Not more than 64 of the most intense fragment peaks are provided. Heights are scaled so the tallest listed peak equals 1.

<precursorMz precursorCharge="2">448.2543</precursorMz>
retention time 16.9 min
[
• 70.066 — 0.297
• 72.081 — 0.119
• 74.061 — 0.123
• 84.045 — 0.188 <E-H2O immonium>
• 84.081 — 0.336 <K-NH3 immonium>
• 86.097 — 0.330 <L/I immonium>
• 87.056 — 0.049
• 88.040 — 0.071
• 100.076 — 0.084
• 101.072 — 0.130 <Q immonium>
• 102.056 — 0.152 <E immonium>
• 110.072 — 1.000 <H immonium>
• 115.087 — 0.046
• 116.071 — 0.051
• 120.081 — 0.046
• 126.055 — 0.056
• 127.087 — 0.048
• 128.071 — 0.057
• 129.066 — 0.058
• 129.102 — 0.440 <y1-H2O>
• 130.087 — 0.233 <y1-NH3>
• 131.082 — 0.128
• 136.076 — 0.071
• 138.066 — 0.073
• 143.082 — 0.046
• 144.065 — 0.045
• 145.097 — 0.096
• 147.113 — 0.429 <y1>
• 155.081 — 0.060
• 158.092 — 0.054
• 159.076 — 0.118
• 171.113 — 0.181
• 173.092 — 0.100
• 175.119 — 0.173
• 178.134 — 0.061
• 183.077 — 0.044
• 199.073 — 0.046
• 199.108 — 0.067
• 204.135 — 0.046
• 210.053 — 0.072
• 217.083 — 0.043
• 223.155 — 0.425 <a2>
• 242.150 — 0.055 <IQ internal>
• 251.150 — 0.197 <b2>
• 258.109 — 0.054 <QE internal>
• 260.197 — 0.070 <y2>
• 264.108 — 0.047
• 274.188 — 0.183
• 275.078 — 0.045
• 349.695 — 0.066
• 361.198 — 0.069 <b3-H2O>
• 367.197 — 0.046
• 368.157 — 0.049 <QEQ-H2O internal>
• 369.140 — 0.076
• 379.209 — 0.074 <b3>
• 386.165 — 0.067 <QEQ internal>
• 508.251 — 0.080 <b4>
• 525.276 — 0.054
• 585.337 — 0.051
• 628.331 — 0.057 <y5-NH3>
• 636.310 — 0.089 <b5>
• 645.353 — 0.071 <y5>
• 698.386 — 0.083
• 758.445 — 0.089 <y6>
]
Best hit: HIQEQLK
Estimated confidence: 0.99
Mods: none | Calculated monoisotopic mass: 894.4923 Da | Precursor mass error: +1.9 ppm | Matched intensity: 59% | Cleavages seen: 6 of 6 | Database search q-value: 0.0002 | Organism: Caenorhabditis elegans

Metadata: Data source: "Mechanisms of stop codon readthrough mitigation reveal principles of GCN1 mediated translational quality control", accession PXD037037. The study covers Caenorhabditis elegans and Homo sapiens. Digestion protease: trypsin. Data were collected with HCD fragmentation on Q Exactive HF.